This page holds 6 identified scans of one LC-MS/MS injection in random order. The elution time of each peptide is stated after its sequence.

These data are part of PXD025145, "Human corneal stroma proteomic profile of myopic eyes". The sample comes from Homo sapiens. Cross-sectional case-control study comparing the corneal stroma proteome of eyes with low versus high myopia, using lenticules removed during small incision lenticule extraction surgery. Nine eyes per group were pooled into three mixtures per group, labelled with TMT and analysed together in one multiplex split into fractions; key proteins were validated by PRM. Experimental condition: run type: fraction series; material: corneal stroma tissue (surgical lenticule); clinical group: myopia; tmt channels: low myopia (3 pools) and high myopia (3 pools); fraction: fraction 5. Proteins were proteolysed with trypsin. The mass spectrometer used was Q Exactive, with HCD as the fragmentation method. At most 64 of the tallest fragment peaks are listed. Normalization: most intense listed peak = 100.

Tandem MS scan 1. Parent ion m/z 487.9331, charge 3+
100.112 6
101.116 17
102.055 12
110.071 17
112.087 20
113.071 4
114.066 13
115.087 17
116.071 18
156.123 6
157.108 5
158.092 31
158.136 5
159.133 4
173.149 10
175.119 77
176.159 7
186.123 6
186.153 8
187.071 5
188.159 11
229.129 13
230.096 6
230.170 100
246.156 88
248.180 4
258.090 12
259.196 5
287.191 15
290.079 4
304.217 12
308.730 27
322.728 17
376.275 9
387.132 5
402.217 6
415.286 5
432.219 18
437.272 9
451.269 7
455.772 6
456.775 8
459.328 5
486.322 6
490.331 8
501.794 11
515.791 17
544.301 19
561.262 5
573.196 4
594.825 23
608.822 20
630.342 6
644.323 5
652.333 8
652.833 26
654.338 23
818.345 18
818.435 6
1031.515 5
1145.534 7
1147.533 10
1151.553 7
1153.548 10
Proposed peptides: {"[+229.1629]-GK[+229.1629]PC[+57.0215]EGEAR": 0.99}
Annotated peaks: Imm-E at 102.055; Imm-R-NH3 at 112.087; y1-H2O at 157.108; y1-NH3 at 158.092; y1 at 175.119; y2-NH3 at 229.129; tag ion at 230.170; y2 at 246.156; a1 at 259.196; b1 at 287.191; b2²⁺ at 322.728; internal PC[+57.0215]E at 387.132; y4 at 432.219; b4²⁺ at 451.269; b5²⁺ at 515.791; b6²⁺ at 544.301; y5 at 561.262; internal PC[+57.0215]EGE at 573.196; b7²⁺ at 608.822; y7 at 818.345
tR = 9.3 min

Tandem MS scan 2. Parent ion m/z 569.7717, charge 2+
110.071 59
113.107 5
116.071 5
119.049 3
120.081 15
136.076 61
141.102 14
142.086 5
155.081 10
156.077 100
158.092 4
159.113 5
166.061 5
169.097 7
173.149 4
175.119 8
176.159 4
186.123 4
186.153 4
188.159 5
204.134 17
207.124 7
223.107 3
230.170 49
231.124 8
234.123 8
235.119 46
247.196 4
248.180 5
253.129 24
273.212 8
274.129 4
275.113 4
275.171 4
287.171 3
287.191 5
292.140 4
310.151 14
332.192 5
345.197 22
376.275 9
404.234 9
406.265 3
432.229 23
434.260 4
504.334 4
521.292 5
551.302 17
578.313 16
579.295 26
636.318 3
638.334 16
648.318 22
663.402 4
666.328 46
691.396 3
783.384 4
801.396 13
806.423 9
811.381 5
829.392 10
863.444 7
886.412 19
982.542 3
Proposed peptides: {"[+229.1629]-DSFSYGPH": 0.99}
Annotated peaks: Imm-H at 110.071; Imm-F at 120.081; Imm-Y at 136.076; internal GP at 155.081; y1 at 156.077; tag ion at 230.170; y2-H2O at 235.119; y2 at 253.129; y3-H2O at 292.140; y3 at 310.151; b1 at 345.197; a2 at 404.234; b2 at 432.229; a3 at 551.302; b3 at 579.295; a4 at 638.334; b4-H2O at 648.318; b4 at 666.328; a5 at 801.396; b5-H2O at 811.381; b5 at 829.392; b6 at 886.412
tR = 31.4 min

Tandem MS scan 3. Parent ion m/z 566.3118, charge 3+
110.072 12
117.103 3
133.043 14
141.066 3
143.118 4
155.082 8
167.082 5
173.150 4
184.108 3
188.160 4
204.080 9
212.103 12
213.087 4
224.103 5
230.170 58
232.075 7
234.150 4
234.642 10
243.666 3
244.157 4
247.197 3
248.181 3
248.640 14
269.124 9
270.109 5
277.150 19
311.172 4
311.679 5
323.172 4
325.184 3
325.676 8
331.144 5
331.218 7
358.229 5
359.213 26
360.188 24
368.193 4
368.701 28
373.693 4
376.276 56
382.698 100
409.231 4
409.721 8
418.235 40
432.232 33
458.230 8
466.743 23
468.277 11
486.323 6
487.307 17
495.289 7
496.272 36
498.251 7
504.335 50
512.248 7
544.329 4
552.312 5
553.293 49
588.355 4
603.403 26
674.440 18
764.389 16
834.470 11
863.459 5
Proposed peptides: {"[+229.1629]-Q[+0.9840]HGPNVC[+57.0215]AVQK[+229.1629]": 0.98}
Annotated peaks: Imm-H at 110.072; Imm-C(cam) at 133.043; internal GP at 155.082; internal PN-CO at 184.108; internal C[+57.0215]A-CO at 204.080; internal PN at 212.103; tag ion at 230.170; internal C[+57.0215]A at 232.075; y2-NH3²⁺ at 244.157; b2²⁺ at 248.640; internal GPN at 269.124; b3²⁺ at 277.150; internal PNV at 311.172; b4²⁺ at 325.676; internal VC[+57.0215]A at 331.144; a1 at 331.218; b1 at 359.213; internal GPNV at 368.193; b5-H2O²⁺ at 373.693; y1 at 376.276; b5²⁺ at 382.698; b6²⁺ at 432.232; a2 at 468.277; y2-H2O at 486.323; y2-NH3 at 487.307; b2 at 496.272; y2 at 504.335; b7²⁺ at 512.248; b3 at 553.293; y3 at 603.403; y4 at 674.440; b5 at 764.389; y5 at 834.470; b6 at 863.459
tR = 20.9 min

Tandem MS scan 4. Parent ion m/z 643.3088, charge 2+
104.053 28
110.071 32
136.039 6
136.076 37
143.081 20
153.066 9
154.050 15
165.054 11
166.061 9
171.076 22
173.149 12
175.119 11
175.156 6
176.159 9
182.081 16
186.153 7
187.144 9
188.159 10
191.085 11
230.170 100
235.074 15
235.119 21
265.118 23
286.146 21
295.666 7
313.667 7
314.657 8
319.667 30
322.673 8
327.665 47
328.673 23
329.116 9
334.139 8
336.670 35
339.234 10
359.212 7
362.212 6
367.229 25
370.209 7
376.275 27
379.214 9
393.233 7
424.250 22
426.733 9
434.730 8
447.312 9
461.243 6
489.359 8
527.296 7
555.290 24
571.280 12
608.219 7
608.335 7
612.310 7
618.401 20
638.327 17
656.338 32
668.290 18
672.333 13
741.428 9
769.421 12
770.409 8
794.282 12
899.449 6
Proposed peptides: {"[+229.1629]-HGMTLTSM[+15.9949]Y": 0.99}
Annotated peaks: Imm-M at 104.053; Imm-H at 110.071; Imm-Y at 136.076; y1 at 182.081; tag ion at 230.170; y2-CH4SO at 265.118; b4-H2O²⁺ at 319.667; b4²⁺ at 328.673; y2 at 329.116; a1 at 339.234; b1 at 367.229; b2 at 424.250; b6-H2O²⁺ at 426.733; a3 at 527.296; b3 at 555.290; b4-H2O at 638.327; b4 at 656.338; a5 at 741.428; b5 at 769.421
tR = 33.3 min

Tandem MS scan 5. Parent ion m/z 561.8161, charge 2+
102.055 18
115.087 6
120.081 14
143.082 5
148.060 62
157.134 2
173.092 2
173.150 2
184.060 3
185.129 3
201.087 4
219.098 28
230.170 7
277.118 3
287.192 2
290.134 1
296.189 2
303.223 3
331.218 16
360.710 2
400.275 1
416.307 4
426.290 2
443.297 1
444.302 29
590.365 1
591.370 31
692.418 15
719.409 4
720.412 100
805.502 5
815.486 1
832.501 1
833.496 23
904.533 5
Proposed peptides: {"[+229.1629]-TLFELAAE": 0.99}
Annotated peaks: Imm-E at 102.055; internal AA-CO at 115.087; Imm-F at 120.081; internal AA at 143.082; y1 at 148.060; internal LA-CO at 157.134; internal LA at 185.129; y2-H2O at 201.087; y2 at 219.098; tag ion at 230.170; internal FE at 277.118; y3 at 290.134; a1 at 303.223; b1 at 331.218; a2 at 416.307; b2-H2O at 426.290; b2 at 444.302; b3 at 591.370; a4 at 692.418; b4 at 720.412; a5 at 805.502; b5-H2O at 815.486; b5 at 833.496; b6 at 904.533
tR = 80.1 min

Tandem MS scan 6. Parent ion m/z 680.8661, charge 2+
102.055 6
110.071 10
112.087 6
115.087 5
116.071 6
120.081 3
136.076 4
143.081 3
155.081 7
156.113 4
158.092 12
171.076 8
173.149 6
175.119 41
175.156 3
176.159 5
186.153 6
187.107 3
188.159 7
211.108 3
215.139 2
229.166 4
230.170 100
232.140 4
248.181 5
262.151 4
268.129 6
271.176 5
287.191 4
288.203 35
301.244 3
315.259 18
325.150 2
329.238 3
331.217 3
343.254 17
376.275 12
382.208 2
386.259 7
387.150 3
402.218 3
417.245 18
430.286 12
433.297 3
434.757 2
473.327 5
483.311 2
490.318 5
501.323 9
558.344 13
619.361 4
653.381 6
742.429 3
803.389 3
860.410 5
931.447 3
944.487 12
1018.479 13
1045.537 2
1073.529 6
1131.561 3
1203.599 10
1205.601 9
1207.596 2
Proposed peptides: {"[+229.1629]-ISAGPSSDEIR": 0.99}
Annotated peaks: Imm-E at 102.055; Imm-R-NH3 at 112.087; internal GP at 155.081; y1-NH3 at 158.092; y1 at 175.119; tag ion at 230.170; y2-NH3 at 271.176; y2 at 288.203; a1 at 315.259; b1 at 343.254; internal PSSD at 387.150; y3 at 417.245; b2 at 430.286; a3 at 473.327; b3-H2O at 483.311; b3 at 501.323; b4 at 558.344; b6 at 742.429; y7 at 803.389; y8 at 860.410; y9 at 931.447; b8 at 944.487; y10 at 1018.479; a9 at 1045.537; b9 at 1073.529
tR = 30.0 min